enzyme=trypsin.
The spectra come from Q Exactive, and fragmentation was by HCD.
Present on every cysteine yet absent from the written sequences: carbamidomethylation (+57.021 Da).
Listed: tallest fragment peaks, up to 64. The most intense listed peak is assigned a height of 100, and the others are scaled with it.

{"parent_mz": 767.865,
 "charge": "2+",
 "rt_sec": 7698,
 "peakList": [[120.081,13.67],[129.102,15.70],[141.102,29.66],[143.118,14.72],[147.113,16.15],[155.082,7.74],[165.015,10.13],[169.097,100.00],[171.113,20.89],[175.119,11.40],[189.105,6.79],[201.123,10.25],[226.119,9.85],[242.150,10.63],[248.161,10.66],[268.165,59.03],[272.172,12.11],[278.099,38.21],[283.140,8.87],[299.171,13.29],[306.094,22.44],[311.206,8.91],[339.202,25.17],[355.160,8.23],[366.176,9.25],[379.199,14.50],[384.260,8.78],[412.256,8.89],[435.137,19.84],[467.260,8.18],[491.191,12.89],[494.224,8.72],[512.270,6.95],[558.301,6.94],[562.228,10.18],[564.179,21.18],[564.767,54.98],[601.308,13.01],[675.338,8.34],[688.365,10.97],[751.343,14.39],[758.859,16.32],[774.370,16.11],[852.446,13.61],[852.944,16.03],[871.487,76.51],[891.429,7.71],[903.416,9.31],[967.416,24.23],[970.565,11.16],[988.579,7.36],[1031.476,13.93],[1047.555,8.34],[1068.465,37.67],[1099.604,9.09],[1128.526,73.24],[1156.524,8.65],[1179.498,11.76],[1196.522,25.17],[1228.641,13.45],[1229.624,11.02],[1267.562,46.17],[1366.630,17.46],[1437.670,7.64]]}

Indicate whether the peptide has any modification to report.
Negative.

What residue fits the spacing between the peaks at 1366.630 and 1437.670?
Measured gap 71.040 versus residue mass 71.037: a match to alanine (A).

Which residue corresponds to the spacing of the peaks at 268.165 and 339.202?
The difference is 71.037, which corresponds to alanine (A), residue mass 71.037.

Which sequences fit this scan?
PAVAQTSEWADMTK, 0.99

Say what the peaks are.
m/z 129.102: y1-H2O
m/z 141.102: a2
m/z 147.113: y1
m/z 169.097: b2
m/z 242.150: internal-AVA
m/z 248.161: y2
m/z 268.165: b3
m/z 299.171: internal-VAQ
m/z 311.206: a4
m/z 339.202: b4
m/z 379.199: y3
m/z 467.260: b5
m/z 494.224: y4
m/z 751.343: y6
m/z 758.859: precursor-H2O++
m/z 967.416: y8
m/z 1068.465: y9
m/z 1128.526: a11
m/z 1156.524: b11
m/z 1179.498: y10-NH3
m/z 1196.522: y10
m/z 1267.562: y11
m/z 1366.630: y12
m/z 1437.670: y13

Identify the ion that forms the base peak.
For m/z 169.097, the assignment is b2: the first 2 residues (PA), charge 1+.

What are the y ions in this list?
y1, y2, y3, y4, y6, y8, y9, y10, y11, y12 and y13.